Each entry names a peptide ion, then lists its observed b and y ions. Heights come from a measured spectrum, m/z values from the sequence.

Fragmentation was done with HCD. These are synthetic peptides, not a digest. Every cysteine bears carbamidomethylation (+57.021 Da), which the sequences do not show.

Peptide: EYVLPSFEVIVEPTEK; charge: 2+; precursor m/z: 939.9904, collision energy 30
[276.155, 2.00] <y2>
[293.113, 68.99] <b2>
[377.203, 1.00] <y3>
[392.182, 58.01] <b3>
[474.256, 28.00] <y4>
[505.266, 5.00] <b4>
[603.298, 12.00] <y5>
[687.861, 20.00] <y12++>
[702.367, 15.00] <y6>
[744.403, 11.00] <y13++>
[815.451, 15.00] <y7>
[914.519, 9.00] <y8>
[965.461, 1.00] <b8>
[1043.562, 9.00] <y9>
[1064.530, 1.00] <b9>
[1190.630, 7.00] <y10>
[1277.662, 9.00] <y11>
[1374.715, 100.00] <y12>
[1487.799, 10.00] <y13>
[1586.868, 3.00] <y14>

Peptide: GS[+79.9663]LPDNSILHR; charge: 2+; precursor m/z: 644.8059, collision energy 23
[175.119, 4.00] <y1>
[312.178, 8.00] <y2>
[425.262, 8.00] <y3>
[476.254, 100.00] <y8++>
[532.796, 15.00] <y9++>
[538.346, 2.00] <y4>
[616.295, 1.00] <y10++>
[625.378, 4.00] <y5>
[739.421, 9.00] <y6>
[854.448, 5.00] <y7>
[951.501, 40.99] <y8>

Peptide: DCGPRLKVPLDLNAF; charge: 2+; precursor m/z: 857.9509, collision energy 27
[166.086, 4.00] <y1>
[237.123, 4.00] <y2>
[276.065, 4.00] <b2>
[333.086, 1.00] <b3>
[351.166, 6.00] <y3>
[464.250, 8.00] <y4>
[512.274, 2.00] <b9++>
[568.816, 10.00] <b10++>
[579.277, 2.00] <y5>
[586.240, 3.00] <b5>
[626.329, 34.01] <b11++>
[682.871, 47.00] <b12++>
[691.911, 2.00] <y12++>
[699.324, 5.00] <b6>
[720.422, 4.00] <y13++>
[739.893, 47.00] <b13++>
[775.411, 100.00] <b14++>
[789.414, 50.98] <y7>
[800.437, 48.00] <y14++>
[827.419, 14.00] <b7>
[888.483, 5.00] <y8>
[926.488, 75.00] <b8>
[1023.540, 2.00] <b9>
[1136.625, 11.00] <b10>
[1251.651, 14.00] <b11>
[1364.735, 4.00] <b12>

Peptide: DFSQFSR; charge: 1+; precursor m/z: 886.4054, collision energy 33
[175.119, 29.00] <y1>
[262.151, 5.00] <y2>
[263.103, 25.00] <b2>
[350.135, 10.00] <b3>
[409.219, 4.00] <y3>
[478.193, 11.00] <b4>
[537.278, 3.00] <y4>
[624.310, 6.00] <y5>
[625.262, 9.00] <b5>
[771.378, 100.00] <y6>

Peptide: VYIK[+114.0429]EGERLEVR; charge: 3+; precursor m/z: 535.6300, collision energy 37
[175.119, 17.00] <y1>
[263.139, 14.00] <b2>
[274.187, 38.99] <y2>
[336.711, 4.00] <y5++>
[403.230, 2.00] <y3>
[429.743, 14.00] <y7++>
[494.265, 16.00] <y8++>
[516.314, 3.00] <y4>
[615.333, 54.00] <y9++>
[671.875, 100.00] <y10++>
[753.407, 68.99] <y11++>
[858.479, 2.00] <y7>
[987.522, 2.00] <y8>

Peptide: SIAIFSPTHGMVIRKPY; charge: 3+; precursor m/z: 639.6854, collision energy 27
[182.081, 23.66] <y1>
[201.123, 50.54] <b2>
[272.160, 46.24] <b3>
[279.134, 17.20] <y2>
[385.245, 6.45] <b4>
[550.805, 4.30] <y9++>
[563.330, 3.23] <y4>
[601.329, 2.15] <y10++>
[621.321, 3.23] <b12++>
[649.856, 27.95] <y11++>
[676.414, 2.15] <y5>
[693.372, 35.47] <y12++>
[766.906, 83.89] <y13++>
[775.482, 2.15] <y6>
[823.448, 30.10] <y14++>
[858.966, 100.00] <y15++>
[906.523, 2.15] <y7>
[963.544, 8.60] <y8>
[1100.603, 2.15] <y9>
[1298.704, 3.23] <y11>

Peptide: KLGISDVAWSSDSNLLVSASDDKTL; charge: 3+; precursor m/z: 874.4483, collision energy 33
[132.102, 23.08] <y1>
[233.150, 24.62] <y2>
[242.186, 10.77] <b2>
[361.245, 29.23] <y3>
[412.292, 16.92] <b4>
[476.271, 26.16] <y4>
[485.771, 7.69] <b9++>
[499.324, 9.23] <b5>
[524.780, 6.16] <y10++>
[591.298, 16.92] <y5>
[614.351, 24.62] <b6>
[630.317, 7.69] <b12++>
[673.833, 13.85] <b13++>
[678.330, 35.39] <y6>
[713.419, 49.25] <b7>
[730.854, 9.23] <b14++>
[749.368, 33.85] <y7>
[784.456, 78.44] <b8>
[787.396, 72.31] <b15++>
[836.400, 100.00] <y8>
[935.468, 73.85] <y9>
[970.536, 67.69] <b9>
[1048.552, 35.39] <y10>
[1057.568, 16.92] <b10>
[1144.600, 9.23] <b11>
[1161.636, 16.92] <y11>
[1259.627, 9.23] <b12>
[1460.702, 7.69] <b14>

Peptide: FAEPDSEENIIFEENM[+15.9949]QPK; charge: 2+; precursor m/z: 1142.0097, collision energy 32
[147.113, 5.00] <y1>
[219.113, 56.01] <b2>
[244.166, 45.00] <y2>
[348.155, 22.00] <b3>
[372.224, 9.00] <y3>
[519.260, 10.00] <y4>
[560.235, 5.00] <b5>
[633.302, 27.00] <y5>
[647.267, 7.00] <b6>
[762.345, 34.01] <y6>
[776.310, 9.00] <b7>
[891.388, 47.00] <y7>
[905.352, 7.00] <b8>
[968.436, 34.01] <y16++>
[1019.395, 8.00] <b9>
[1038.456, 100.00] <y8>
[1132.479, 13.00] <b10>
[1151.540, 77.98] <y9>
[1245.563, 4.00] <b11>
[1264.624, 15.00] <y10>
[1378.667, 13.00] <y11>
[1507.710, 7.00] <y12>

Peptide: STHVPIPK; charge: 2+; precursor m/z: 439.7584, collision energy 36
[147.113, 18.01] <y1>
[189.087, 2.00] <b2>
[244.166, 100.00] <y2>
[261.637, 1.00] <b5++>
[326.146, 58.01] <b3>
[345.719, 6.00] <y6++>
[357.250, 2.00] <y3>
[425.214, 29.00] <b4>
[454.302, 13.00] <y4>
[522.267, 9.00] <b5>
[553.371, 5.00] <y5>
[635.351, 4.00] <b6>
[690.430, 1.00] <y6>